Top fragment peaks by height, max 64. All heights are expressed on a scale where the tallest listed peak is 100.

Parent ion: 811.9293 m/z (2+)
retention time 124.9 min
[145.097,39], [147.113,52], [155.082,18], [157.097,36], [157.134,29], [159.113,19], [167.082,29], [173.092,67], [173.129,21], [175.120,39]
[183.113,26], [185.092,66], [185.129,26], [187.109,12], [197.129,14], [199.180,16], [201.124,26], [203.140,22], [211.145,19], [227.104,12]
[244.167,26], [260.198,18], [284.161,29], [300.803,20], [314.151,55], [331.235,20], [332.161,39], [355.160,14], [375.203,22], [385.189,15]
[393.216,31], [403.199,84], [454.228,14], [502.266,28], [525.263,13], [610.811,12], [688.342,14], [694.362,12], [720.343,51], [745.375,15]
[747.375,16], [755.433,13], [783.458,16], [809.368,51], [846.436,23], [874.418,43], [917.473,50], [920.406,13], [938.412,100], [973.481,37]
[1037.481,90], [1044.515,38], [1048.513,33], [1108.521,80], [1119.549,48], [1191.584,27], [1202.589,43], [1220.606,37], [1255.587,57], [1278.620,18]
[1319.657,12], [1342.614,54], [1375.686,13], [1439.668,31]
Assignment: KYTPEQVAMATVTAL (prob. 0.99)
Modified residues: none
Monoisotopic mass: 1621.8385 Da
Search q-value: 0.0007
Neutral mass: 1621.844 Da
Specificity: one end was not made by the enzyme
Residues the ladder does not order: K1-T3, P4-Q6, A14-L15
Annotated peaks:
203.140 → y2
393.216 → b3
747.375 → b6
846.436 → b7
917.473 → b8
1048.513 → b9
1119.549 → b10
1220.606 → b11
610.811 → b11^2
1319.657 → b12
185.129 → y2-H2O
375.203 → b3-H2O
1202.589 → b11-H2O

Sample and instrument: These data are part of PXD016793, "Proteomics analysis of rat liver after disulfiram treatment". The material is from Rattus norvegicus. Experimental condition: strain: Sprague-Dawley; material: liver; treatment: none (standard diet alone); dose: 0 mg/kg body weight; medium: standard diet; time: 12 weeks. Proteins were digested with trypsin. The instrument was Q Exactive, and the fragmentation method was HCD.